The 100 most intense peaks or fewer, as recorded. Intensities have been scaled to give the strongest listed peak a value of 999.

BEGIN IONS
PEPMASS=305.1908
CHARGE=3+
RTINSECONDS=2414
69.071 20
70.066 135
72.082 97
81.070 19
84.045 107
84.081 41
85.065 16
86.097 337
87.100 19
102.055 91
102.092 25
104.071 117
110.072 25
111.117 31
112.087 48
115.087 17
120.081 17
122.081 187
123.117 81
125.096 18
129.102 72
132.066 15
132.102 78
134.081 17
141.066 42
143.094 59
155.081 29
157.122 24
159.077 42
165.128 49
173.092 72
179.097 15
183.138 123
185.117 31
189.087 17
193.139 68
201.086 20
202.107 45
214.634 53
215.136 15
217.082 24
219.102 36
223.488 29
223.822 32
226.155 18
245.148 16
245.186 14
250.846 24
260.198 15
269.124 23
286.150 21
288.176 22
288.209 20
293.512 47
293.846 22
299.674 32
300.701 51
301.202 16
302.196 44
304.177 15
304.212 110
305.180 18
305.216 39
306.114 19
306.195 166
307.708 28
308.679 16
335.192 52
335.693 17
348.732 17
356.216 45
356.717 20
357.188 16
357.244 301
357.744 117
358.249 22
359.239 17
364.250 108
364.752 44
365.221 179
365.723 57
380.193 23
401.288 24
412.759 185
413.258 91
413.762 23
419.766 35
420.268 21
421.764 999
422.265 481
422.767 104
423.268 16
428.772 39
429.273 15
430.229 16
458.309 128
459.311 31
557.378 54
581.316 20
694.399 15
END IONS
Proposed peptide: AERGVRII
P(correct): 85%
Competing matches: AERVRVAL, 10%
Different peptides fit this precursor.
Bonds covered: 6 of 7
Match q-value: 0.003
Precursor neutral mass: 912.551 Da
Peak identities under the best match: 421.764 -> y7 2+; 422.265 -> y7 2+ isotope; 86.097 -> imm L/I; 357.244 -> y6 2+; 412.759 -> y7-H2O 2+; 357.744 -> y6 2+ isotope; 84.045 -> imm E-H2O; 422.767 -> y7 2+ 2nd isotope; 72.082 -> imm V; 102.055 -> imm E; 413.258 -> y7-H2O 2+ isotope; 132.102 -> y1; 173.092 -> a2; 557.378 -> y5; 335.192 -> b6 2+; 112.087 -> imm R-NH3; 401.288 -> y3; 413.762 -> y7-H2O 2+ 2nd isotope; 358.249 -> y6 2+ 2nd isotope; 286.150 -> ER internal; 201.086 -> b2; 87.100 -> imm L/I isotope; 335.693 -> b6 2+ isotope; 348.732 -> y6-NH3 2+; 423.268 -> y7 2+ 3rd isotope; 357.188 -> b3; 179.097 -> b3 2+; 245.186 -> y2

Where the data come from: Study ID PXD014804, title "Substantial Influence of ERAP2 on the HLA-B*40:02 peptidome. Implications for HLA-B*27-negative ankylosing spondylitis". The sample analysed here came from Homo sapiens. Sample conditions: strain: HMy2.C1R transfected with HLA-B*40:02; material: B lymphoblastoid cells; extract: HLA class I-bound peptides (W6/32 immunoaffinity, acid elution). These are peptides measured without any protease digest. Peptides were fragmented with HCD and the spectra were recorded on Q Exactive.